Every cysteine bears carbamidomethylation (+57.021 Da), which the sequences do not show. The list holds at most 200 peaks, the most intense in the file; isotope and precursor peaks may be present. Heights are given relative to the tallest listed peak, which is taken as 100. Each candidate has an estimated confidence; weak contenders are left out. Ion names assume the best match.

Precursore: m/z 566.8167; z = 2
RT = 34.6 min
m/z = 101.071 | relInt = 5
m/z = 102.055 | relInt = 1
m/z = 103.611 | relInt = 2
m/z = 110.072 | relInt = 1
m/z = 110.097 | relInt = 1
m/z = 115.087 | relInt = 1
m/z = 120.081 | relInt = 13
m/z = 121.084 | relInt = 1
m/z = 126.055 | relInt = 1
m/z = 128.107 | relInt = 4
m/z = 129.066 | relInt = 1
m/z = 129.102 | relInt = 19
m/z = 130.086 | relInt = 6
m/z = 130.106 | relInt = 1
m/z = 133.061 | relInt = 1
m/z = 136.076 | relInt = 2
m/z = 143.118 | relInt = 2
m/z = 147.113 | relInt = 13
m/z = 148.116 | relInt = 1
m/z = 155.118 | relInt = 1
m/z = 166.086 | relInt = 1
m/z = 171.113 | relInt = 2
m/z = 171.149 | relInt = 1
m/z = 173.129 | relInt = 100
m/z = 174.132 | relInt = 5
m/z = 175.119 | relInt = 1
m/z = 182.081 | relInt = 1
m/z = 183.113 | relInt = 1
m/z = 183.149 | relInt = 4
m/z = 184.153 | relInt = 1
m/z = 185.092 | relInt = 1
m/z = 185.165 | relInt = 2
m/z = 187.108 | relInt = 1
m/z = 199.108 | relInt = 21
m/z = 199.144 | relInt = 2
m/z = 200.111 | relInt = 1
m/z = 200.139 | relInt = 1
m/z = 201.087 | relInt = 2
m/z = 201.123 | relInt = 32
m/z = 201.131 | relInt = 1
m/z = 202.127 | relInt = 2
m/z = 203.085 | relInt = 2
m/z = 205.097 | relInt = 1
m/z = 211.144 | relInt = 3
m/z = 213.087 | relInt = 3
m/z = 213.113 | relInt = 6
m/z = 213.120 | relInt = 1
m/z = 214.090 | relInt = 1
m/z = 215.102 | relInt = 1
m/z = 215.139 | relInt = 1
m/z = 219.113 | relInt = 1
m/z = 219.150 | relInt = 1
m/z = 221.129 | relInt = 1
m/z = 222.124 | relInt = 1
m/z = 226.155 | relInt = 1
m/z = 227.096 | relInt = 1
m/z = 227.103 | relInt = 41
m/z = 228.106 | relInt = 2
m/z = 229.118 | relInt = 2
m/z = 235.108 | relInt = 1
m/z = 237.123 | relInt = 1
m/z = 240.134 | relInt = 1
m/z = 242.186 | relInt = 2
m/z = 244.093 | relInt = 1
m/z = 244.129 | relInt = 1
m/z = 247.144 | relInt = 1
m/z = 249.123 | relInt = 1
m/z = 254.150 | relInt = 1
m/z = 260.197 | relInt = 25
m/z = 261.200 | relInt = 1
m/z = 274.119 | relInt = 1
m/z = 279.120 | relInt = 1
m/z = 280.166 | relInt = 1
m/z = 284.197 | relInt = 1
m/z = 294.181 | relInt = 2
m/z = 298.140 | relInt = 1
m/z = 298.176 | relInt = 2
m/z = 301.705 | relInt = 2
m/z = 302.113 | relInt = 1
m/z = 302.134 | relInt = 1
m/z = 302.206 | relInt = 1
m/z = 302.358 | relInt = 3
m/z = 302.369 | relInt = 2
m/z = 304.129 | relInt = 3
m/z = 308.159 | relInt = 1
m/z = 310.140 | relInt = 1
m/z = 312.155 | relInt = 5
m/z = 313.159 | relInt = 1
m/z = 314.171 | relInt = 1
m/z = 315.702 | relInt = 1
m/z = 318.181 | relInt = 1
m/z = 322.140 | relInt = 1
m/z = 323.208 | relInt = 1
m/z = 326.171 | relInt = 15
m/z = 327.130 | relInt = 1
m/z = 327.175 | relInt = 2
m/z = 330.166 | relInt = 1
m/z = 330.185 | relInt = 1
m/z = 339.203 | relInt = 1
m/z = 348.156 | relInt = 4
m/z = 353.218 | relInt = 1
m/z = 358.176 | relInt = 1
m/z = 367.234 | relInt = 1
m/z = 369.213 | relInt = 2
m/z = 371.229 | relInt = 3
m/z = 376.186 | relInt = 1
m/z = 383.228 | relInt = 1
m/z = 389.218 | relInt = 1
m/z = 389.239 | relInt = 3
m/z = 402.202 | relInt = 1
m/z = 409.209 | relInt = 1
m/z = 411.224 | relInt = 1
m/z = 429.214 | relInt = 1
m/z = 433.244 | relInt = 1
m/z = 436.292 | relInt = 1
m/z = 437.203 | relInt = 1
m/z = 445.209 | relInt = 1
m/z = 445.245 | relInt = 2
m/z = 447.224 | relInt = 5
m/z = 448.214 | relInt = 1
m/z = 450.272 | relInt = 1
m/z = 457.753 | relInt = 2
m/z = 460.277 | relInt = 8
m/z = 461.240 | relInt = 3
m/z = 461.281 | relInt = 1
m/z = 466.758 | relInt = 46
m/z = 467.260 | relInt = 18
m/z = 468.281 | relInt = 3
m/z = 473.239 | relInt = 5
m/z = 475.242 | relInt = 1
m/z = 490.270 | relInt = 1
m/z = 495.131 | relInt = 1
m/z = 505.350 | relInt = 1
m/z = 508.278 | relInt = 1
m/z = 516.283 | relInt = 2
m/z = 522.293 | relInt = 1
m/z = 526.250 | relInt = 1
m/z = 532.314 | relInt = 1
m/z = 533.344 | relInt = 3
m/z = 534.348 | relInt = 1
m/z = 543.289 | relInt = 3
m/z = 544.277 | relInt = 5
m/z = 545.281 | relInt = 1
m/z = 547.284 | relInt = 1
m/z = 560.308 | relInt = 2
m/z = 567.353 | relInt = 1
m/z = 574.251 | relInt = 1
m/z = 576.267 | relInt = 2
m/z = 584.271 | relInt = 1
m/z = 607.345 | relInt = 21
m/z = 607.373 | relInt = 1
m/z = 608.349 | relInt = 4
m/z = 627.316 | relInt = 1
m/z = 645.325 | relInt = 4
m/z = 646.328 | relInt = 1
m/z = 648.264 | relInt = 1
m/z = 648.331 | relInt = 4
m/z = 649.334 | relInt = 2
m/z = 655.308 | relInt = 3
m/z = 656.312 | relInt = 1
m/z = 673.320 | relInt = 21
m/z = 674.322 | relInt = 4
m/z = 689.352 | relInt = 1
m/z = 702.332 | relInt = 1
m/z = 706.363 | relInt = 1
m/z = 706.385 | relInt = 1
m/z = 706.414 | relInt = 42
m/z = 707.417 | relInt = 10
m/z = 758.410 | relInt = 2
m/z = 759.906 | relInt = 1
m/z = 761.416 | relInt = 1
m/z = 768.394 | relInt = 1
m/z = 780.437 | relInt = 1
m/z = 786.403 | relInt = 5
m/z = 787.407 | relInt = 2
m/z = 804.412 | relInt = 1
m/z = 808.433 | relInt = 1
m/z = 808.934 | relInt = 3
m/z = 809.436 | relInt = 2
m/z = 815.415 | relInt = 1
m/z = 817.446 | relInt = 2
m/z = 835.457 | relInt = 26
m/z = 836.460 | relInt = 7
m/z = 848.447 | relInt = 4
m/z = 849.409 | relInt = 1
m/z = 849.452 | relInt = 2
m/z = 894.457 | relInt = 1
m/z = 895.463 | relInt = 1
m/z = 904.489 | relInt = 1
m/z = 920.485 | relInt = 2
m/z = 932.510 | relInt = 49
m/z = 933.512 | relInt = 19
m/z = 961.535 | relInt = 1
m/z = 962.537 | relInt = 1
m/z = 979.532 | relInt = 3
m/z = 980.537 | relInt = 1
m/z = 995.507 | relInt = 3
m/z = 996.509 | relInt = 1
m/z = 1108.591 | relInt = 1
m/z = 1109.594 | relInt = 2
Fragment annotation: 147.113 -> y1 +K; 260.197 -> y2 +I; 389.239 -> y3 +E; 460.277 -> y4 +A; 607.345 -> y5 +F; 706.414 -> y6 +V; 835.457 -> y7 +E; 932.510 -> y8 +P; 466.758 -> y8 2+; 201.123 -> b2 +TV; 298.176 -> b3 +P; 129.102 -> y1-H2O; 130.086 -> y1-NH3; 242.186 -> y2-H2O; 371.229 -> y3-H2O; 817.446 -> y7-H2O; 457.753 -> y8-H2O 2+; 183.113 -> b2-H2O; 280.166 -> b3-H2O; 409.209 -> b4-H2O; 508.278 -> b5-H2O; 173.129 -> a2; 199.108 -> PE-CO internal; 201.087 -> AE internal; 219.113 -> FA internal; 219.150 -> VF-CO internal; 227.103 -> PE internal; 229.118 -> EV internal; 247.144 -> VF internal; 308.159 -> VPE-H2O internal; 314.171 -> AEI internal; 318.181 -> VFA internal; 326.171 -> VPE internal; 348.156 -> FAE internal; 358.176 -> EVF-H2O internal; 376.186 -> EVF internal; 447.224 -> EVFA internal; 461.240 -> FAEI internal; 473.239 -> PEVF internal; 544.277 -> PEVFA internal; 673.320 -> PEVFAE internal; 102.055 -> Imm-E; 120.081 -> Imm-F; 121.084 -> Imm-F iso1; 130.106 -> y1-H2O iso1; 148.116 -> y1 iso1; 174.132 -> a2 iso1; 200.111 -> PE-CO internal iso1; 202.127 -> b2 iso1; 228.106 -> PE internal iso1; 261.200 -> y2 iso1; 327.175 -> VPE internal iso1; 461.281 -> y4 iso1; 467.260 -> y8 2+ iso1; 545.281 -> PEVFA internal iso1; 608.349 -> y5 iso1; 674.322 -> PEVFAE internal iso1; 707.417 -> y6 iso1; 836.460 -> y7 iso1; 933.512 -> y8 iso1
Assignment: TVPEVFAEIK (prob. 0.99)
Theoretical neutral mass: 1131.6176 Da
Mass error: +1.1 ppm
Bond coverage: 8 of 9
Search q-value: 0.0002
Observed mass: 1131.619 Da
Residues whose order the peaks leave open: T1-V2

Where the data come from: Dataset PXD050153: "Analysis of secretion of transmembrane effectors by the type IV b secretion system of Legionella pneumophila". Origin (species): Legionella pneumophila. Digestion was done with trypsin. The peptide ions were fragmented by HCD; the mass spectrometer was Q Exactive.